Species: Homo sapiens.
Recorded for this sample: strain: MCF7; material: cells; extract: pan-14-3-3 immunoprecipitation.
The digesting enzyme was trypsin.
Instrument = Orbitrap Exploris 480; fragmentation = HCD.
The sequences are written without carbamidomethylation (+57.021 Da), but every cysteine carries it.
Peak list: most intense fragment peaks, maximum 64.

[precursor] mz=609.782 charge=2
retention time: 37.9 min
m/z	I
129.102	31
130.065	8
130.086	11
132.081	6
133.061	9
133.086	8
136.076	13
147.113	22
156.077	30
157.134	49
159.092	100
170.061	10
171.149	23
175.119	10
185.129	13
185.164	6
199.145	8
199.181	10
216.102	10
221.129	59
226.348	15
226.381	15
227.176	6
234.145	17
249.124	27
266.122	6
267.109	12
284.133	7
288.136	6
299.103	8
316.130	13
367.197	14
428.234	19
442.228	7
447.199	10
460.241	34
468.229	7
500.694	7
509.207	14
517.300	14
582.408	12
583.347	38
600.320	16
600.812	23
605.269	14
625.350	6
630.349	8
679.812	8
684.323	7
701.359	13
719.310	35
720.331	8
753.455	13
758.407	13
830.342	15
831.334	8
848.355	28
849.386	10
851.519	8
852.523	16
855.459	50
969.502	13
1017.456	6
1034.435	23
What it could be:
#1 ALWENGTYQH [very strong, 99%]
Chemical formula: C55H75N15O17 | Calculated monoisotopic mass: 1217.5465 Da | Bonds covered: 7 of 9 | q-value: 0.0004 | Source protein: Protein FAM83B (FAM83B, Q5T0W9) | Location: 299-308 | Protein's organism: Homo sapiens | Measured neutral mass: 1217.549 Da | Specificity: one end was not made by the enzyme
Fragment matches: y(1) at 156.077; y(2) at 284.133; y(3) at 447.199; y(5) at 605.269; y(6) at 719.310; y(7) at 848.355; y(8) at 1034.435; b(2) at 185.129; y(2)-NH3 at 267.109; y(7)-H2O at 830.342; y(7)-NH3 at 831.334; y(8)-NH3^2 at 509.207; a(2) at 157.134; Y immonium at 136.076; W immonium at 159.092